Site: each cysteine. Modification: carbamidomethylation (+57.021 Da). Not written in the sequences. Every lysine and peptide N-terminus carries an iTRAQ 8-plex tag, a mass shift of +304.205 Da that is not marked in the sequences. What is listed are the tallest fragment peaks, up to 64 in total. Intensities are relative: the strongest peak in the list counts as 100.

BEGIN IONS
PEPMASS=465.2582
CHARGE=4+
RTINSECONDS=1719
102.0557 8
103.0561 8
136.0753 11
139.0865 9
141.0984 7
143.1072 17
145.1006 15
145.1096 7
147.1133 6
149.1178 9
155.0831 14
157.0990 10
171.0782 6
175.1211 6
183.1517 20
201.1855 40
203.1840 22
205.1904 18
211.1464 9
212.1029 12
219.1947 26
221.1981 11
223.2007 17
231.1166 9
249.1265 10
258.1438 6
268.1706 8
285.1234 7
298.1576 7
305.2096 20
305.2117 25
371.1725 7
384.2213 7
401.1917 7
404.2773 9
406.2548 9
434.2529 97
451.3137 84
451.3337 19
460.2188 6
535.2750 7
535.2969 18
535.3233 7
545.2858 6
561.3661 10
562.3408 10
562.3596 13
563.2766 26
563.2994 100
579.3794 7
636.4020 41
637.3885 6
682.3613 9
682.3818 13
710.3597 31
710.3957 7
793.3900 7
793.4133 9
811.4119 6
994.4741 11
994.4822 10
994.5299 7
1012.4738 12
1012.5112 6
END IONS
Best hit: EEFTSGGPLGQK
Chance of being right: 0.99
Close rivals: n/a
PTMs: only the fixed ones
Molecular formula: C68[13C]14H132N20[15N]2O26
Mass error: -3.0 ppm
Bonds covered: 8 of 11
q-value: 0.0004
Precursor neutral mass: 1857.004 Da
Order not shown by the fragments: S5-G7, P8-L9
Marked peaks: 102.0557 is imm. E, 212.1029 is GGP internal, 305.2117 is intact tag, 406.2548 is a1, 434.2529 is b1, 451.3137 is y1, 535.2969 is a2, 545.2858 is b2-H2O, 561.3661 is y2-H2O, 562.3408 is y2-NH3, 563.2994 is b2, 579.3794 is y2, 636.4020 is y3, 682.3613 is a3, 710.3597 is b3, 793.4133 is b4-H2O, 811.4119 is b4, 994.4822 is b7-H2O, 1012.4738 is b7

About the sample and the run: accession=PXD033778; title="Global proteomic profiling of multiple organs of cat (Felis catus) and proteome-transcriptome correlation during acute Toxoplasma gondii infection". The sample was taken from Felis catus. Cats were orally infected with Toxoplasma gondii PRU cysts or given PBS, and six organs were harvested on day 7 post-infection. iTRAQ 8-plex proteomics compared infected and control cats in each organ. The digestion used trypsin. Data acquired on TripleTOF 5600.